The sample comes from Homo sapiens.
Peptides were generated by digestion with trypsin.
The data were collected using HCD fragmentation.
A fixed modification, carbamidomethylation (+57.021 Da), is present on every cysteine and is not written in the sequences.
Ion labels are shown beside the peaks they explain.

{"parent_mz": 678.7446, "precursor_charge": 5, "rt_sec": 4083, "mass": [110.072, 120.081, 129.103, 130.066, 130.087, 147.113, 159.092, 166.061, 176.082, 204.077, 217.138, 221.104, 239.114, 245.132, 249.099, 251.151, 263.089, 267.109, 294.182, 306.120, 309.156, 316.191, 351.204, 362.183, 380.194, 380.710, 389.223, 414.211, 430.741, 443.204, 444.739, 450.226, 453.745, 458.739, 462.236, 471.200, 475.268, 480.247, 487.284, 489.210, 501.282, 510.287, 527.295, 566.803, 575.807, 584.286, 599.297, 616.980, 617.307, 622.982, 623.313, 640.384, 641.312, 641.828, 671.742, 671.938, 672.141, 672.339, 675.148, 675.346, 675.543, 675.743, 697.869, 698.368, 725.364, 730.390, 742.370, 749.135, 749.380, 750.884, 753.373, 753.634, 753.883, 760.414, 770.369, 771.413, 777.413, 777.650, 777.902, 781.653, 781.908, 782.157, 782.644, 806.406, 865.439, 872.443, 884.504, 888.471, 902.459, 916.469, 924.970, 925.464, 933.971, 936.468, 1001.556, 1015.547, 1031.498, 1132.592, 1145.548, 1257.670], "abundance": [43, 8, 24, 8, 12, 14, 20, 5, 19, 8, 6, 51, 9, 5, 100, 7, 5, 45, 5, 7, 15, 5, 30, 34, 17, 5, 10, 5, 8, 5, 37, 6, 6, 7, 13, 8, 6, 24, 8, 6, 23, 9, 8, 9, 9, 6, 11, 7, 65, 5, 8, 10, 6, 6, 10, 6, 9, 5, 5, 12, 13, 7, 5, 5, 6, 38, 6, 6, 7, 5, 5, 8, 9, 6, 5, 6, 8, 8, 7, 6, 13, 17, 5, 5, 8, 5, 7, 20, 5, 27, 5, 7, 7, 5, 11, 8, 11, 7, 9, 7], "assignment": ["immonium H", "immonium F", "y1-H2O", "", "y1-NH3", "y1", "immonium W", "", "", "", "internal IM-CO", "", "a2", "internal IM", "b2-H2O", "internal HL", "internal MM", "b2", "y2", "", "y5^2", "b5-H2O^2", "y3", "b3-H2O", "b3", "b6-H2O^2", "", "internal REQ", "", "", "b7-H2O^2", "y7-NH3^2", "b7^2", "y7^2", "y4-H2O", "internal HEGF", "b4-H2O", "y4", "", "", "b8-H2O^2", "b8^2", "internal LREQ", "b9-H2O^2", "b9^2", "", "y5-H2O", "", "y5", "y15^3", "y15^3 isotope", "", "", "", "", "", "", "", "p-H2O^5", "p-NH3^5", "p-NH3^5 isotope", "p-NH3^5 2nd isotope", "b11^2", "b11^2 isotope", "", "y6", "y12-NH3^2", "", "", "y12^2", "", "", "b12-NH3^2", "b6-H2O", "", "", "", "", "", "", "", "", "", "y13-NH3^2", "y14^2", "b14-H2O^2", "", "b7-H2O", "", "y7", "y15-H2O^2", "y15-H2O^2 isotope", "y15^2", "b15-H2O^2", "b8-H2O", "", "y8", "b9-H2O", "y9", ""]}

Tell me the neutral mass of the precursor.
(m/z − 1.00728) × 5 = 3388.687 Da.

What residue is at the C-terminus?
Lysine (K)

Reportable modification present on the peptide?
No.

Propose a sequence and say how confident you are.
EHLLREQIMMLEHTQKVQNDWLHEGFK (99%)

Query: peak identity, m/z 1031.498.
The ion at m/z 1031.498 is y8, corresponding to the last 8 residues (DWLHEGFK), charge 1+.